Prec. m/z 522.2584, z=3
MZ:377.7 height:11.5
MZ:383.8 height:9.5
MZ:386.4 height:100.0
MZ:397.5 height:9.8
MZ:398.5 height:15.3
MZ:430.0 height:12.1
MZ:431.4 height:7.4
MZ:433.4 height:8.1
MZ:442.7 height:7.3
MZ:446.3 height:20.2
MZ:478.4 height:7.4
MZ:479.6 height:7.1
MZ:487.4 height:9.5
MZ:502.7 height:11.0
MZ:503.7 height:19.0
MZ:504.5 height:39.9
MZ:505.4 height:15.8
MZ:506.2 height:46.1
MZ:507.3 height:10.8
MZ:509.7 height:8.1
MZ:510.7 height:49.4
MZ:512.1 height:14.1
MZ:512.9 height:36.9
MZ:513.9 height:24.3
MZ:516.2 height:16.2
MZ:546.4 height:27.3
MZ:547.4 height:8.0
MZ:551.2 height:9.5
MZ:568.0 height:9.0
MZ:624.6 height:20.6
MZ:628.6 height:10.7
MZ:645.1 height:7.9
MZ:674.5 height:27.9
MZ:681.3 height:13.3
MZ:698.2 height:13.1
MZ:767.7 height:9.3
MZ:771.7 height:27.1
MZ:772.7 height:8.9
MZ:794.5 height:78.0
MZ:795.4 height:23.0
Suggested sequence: GIEHEDLPQDLGNK
Confidence: more likely than not, 65%
Lower-ranked matches: GIEHEDIPQDLGNK [less likely, 35%]
Matched peaks, taking the likeliest candidate: y7(2+) at 386.4 | b7 at 794.5 | b9(2+) at 510.7 | y6 at 674.5 | y5 at 546.4 | b7+i at 795.4 | b11(2+) or y11-18(2+) at 624.6 | b8(2+) at 446.3 | b6 at 681.3 | y12(2+) at 698.2 | b10(2+) at 568.0 | y5+i at 547.4 | y4 at 431.4 | y8(2+) at 442.7

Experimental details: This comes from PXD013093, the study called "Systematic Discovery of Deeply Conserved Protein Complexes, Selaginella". The sample material stems from Selaginella moellendorffii. The sample: run type: fraction series; material: green tissue; extract: native protein extract, size exclusion chromatography; fraction: SEC fraction 33. Peptides were generated by digestion with trypsin. Note that the instrument was Orbitrap Fusion Lumos. Fragment masses are of low resolution, good to about 0.5 m/z.